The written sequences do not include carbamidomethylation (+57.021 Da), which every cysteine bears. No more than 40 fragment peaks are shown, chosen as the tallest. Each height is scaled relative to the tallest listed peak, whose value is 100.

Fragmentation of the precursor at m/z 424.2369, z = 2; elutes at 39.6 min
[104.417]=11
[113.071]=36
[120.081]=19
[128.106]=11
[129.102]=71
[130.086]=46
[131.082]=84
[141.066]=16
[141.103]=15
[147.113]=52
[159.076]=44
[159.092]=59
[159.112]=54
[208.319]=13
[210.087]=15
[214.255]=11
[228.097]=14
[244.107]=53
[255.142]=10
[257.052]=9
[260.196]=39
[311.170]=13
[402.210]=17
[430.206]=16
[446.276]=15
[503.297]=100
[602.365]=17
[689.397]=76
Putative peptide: GTSVGWLK, 99%
Intensity explained: 75% | Bond coverage: 6 of 7 | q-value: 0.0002 | Taxon: Homo sapiens | Neutral mass: 846.459 Da | Order not shown by the fragments: G1-T2
Matched peaks: 147.113 is y(1) | 260.196 is y(2) | 446.276 is y(3) | 503.297 is y(4) | 602.365 is y(5) | 689.397 is y(6) | 159.076 is b(2) | 129.102 is y(1)-H2O | 130.086 is y(1)-NH3 | 141.066 is b(2)-H2O | 228.097 is b(3)-H2O | 131.082 is a(2) | 244.107 is internal GW | 430.206 is internal SVGW | 159.092 is immonium W

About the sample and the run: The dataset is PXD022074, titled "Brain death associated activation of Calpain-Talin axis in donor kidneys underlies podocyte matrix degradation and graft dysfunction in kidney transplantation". Species sampled: Homo sapiens. Peptides were produced with trypsin as the protease. Tandem mass spectra were obtained on Q Exactive HF.